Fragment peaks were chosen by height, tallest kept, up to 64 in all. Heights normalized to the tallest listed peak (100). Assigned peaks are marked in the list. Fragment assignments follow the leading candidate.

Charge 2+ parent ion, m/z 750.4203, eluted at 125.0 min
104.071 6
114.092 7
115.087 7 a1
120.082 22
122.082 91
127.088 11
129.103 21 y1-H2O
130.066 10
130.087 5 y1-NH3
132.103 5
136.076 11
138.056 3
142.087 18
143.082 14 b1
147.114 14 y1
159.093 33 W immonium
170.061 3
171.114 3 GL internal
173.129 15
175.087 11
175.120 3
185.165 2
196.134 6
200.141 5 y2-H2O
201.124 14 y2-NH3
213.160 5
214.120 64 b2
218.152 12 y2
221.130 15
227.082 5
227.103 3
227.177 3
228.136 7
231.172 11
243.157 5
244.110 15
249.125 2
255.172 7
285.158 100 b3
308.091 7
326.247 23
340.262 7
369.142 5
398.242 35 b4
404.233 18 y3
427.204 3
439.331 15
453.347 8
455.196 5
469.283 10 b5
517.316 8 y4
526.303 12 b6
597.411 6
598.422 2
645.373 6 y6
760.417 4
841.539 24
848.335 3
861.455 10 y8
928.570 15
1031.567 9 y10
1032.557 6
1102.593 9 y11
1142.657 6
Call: (carb)-VAAIAGLTDGAIWAK
Est. probability: 0.90
Mods: carbamylation on the N-terminus; Chemical formula: C68H110N18O20; Theoretical neutral mass: 1498.8144 Da; Share of listed intensity explained: 48%; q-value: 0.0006

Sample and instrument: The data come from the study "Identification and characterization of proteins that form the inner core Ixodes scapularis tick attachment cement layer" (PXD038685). The study covers Ixodes scapularis and Oryctolagus cuniculus. Experimental condition: extract: urea protein extract, trypsin digest. Proteolysis: trypsin. The measurements were made on Q Exactive HF.